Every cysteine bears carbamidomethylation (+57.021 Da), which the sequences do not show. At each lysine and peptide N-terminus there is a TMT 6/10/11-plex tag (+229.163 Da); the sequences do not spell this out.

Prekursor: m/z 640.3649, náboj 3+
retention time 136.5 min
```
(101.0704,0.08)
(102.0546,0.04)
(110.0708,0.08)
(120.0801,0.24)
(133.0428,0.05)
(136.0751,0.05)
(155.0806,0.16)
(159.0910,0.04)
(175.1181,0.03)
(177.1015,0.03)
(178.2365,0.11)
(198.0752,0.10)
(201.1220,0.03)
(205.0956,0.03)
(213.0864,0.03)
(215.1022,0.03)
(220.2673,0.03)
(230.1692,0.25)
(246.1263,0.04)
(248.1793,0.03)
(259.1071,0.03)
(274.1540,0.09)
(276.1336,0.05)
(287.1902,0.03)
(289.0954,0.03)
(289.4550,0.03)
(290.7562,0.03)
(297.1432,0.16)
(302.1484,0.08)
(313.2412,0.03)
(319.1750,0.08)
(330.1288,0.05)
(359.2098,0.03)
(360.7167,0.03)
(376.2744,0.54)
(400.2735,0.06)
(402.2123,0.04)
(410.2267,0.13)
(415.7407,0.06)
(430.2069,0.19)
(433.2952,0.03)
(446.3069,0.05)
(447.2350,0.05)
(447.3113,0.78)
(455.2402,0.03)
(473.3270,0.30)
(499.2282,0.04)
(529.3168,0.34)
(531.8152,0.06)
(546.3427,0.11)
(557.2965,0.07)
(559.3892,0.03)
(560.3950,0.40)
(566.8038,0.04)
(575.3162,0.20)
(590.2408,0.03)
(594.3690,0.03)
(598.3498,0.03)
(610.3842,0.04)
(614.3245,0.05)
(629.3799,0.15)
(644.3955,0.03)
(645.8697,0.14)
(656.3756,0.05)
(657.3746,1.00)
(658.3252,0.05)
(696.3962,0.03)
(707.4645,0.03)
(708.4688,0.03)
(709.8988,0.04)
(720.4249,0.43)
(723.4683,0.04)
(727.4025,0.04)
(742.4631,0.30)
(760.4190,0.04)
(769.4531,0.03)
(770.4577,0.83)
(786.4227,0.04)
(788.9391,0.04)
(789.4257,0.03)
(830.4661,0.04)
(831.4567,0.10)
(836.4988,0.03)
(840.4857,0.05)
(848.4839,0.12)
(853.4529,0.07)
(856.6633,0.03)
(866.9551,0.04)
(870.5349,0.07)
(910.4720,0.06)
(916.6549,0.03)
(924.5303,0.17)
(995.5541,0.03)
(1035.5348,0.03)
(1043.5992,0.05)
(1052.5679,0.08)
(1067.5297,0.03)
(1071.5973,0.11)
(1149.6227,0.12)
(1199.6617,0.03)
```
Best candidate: GLEQIPGFQCLAK - 99%
Precursor mass error: -1.2 ppm
Share of listed intensity explained: 68%
Backbone bonds with an ion: 12 of 12
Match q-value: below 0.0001
From protein: RB binding protein 9, serine hydrolase (RBBP9, A0ABI7VWF2)
Neutral mass: 1918.073 Da
Order not shown by the fragments: none
Assignments: {"y1": 376.2744, "y2": 447.3113, "y3": 560.3950, "y4": 720.4249, "y4^2+": 360.7167, "y5": 848.4839, "y6": 995.5541, "y7": 1052.5679, "y8": 1149.6227, "y8^2+": 575.3162, "b1": 287.1902, "b2": 400.2735, "b3": 529.3168, "b4": 657.3746, "b5": 770.4577, "b7": 924.5303, "b8": 1071.5973, "b9": 1199.6617, "y5-NH3": 831.4567, "y7-NH3": 1035.5348, "y8-NH3^2+": 566.8038, "a4": 629.3799, "a5": 742.4631, "a8": 1043.5992, "int. PG": 155.0806, "int. GF-CO": 177.1015, "int. GF": 205.0956, "int. FQ": 276.1336, "int. QC": 289.0954, "int. PGF": 302.1484, "int. PGFQ": 430.2069, "int. PGFQC": 590.2408, "immonium Q": 101.0704, "immonium E": 102.0546, "immonium F": 120.0801, "immonium C(cam)": 133.0428, "intact tag": 230.1692}

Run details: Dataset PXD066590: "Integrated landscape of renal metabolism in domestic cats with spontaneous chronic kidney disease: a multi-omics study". The sample was obtained from Felis catus. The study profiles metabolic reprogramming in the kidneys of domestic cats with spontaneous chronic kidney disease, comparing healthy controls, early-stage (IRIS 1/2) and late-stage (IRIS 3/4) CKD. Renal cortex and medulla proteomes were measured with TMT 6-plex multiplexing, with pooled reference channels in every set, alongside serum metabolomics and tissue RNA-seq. Recorded for this sample: material: kidney cortex. Protease: trypsin. The data come from Orbitrap Fusion Lumos.